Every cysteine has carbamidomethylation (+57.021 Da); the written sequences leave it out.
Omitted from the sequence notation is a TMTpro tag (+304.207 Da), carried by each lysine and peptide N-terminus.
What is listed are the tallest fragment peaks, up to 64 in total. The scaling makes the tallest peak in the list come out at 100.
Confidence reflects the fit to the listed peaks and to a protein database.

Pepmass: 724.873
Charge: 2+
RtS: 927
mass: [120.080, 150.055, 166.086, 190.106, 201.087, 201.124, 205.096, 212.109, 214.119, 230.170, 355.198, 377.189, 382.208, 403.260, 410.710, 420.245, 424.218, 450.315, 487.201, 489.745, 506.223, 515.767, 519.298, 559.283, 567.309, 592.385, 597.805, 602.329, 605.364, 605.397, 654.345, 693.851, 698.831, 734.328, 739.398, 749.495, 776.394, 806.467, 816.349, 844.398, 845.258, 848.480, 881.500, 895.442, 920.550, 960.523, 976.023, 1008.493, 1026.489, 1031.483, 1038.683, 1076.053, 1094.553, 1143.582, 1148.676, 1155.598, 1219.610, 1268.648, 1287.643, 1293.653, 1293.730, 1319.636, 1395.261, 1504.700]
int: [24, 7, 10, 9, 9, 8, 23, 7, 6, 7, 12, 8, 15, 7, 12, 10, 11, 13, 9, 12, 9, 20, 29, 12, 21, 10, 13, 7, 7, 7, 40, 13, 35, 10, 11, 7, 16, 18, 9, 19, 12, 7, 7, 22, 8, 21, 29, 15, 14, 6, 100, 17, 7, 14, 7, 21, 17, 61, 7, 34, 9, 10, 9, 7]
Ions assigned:
166.09 y1 +F
420.25 b1 +D
567.31 b2 +F
654.35 b3 +S
895.44 b6 +PSG
1155.60 b8 +IF
120.08 imm F
Top candidate: DFSPSGIFGAF, likely
Neutral mass: 1447.731 Da

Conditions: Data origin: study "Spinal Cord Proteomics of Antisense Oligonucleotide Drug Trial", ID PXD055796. Taxon: Homo sapiens. Recorded for this sample: run type: fraction series; material: spinal cord tissue; extract: high-pH reversed-phase peptide fraction; fraction: 06. Digest: trypsin. Measured on Orbitrap Astral (HCD).